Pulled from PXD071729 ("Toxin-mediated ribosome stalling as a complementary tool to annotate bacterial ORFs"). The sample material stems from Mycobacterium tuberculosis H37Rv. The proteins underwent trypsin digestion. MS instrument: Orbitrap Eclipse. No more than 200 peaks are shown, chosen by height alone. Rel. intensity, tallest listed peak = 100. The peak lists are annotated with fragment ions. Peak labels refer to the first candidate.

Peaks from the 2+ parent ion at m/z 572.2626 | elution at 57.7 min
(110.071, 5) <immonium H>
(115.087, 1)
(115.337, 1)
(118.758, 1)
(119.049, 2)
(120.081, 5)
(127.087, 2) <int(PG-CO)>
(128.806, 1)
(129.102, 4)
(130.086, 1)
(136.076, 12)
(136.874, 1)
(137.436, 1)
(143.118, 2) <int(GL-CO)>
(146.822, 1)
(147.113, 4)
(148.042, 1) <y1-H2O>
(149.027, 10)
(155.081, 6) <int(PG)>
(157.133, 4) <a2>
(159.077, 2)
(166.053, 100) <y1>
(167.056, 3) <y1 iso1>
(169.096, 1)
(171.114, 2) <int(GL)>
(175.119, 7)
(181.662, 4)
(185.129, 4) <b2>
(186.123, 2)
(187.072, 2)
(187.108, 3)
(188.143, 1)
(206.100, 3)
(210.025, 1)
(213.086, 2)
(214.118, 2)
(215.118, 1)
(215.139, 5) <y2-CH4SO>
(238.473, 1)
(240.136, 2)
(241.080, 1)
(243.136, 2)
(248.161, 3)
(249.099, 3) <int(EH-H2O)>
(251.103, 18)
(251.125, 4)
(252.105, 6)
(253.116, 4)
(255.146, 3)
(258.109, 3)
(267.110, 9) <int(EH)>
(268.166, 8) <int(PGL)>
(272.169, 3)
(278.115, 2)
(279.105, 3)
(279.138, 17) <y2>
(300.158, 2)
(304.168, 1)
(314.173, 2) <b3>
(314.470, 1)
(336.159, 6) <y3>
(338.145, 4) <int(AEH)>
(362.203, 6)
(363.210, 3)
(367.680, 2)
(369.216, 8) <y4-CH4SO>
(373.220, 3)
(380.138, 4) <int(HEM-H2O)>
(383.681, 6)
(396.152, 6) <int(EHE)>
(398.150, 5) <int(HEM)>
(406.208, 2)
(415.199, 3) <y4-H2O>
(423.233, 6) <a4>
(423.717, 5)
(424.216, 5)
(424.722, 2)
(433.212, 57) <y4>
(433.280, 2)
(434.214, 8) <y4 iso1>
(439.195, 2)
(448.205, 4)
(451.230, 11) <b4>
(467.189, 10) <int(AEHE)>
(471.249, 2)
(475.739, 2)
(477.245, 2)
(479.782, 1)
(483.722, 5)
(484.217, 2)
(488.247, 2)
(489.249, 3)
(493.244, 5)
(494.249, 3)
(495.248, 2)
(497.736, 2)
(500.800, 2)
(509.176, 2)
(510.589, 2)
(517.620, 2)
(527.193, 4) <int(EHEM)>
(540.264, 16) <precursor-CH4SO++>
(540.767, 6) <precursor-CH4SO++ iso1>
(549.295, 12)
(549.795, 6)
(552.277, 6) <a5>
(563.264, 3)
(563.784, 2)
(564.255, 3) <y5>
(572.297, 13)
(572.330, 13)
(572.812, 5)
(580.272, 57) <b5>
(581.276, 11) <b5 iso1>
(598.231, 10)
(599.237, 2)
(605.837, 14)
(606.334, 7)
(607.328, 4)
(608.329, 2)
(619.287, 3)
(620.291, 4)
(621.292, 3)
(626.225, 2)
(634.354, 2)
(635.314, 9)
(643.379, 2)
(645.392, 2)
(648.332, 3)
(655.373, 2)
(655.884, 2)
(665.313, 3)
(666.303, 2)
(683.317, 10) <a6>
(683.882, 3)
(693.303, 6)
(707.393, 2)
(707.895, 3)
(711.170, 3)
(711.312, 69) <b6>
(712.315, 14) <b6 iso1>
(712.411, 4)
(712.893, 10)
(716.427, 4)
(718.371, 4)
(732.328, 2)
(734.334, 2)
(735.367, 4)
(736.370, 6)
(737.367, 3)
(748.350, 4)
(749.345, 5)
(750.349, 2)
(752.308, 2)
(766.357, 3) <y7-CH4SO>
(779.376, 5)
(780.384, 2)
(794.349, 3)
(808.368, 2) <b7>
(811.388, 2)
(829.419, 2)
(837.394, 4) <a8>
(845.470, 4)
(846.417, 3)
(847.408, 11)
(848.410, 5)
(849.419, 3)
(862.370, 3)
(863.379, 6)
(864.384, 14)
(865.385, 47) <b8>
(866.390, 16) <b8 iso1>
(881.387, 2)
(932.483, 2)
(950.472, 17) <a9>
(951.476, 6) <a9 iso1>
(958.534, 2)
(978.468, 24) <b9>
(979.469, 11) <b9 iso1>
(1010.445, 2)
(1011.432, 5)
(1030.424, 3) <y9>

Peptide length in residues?
It contains 10 residues.

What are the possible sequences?
IAEHEMPGLM(ox)
Assignment confidence: 0.99

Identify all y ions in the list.
y1, y2, y3, y4, y5 and y9.

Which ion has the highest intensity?
m/z 166.053 is y1: the last residue (M), charge 1+.

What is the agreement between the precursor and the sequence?
We calculate m/z 572.2623, so the error is +0.6 ppm.

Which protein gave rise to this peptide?
Adenosylhomocysteinase (ahcY, P9WGV3), residues 38 to 47.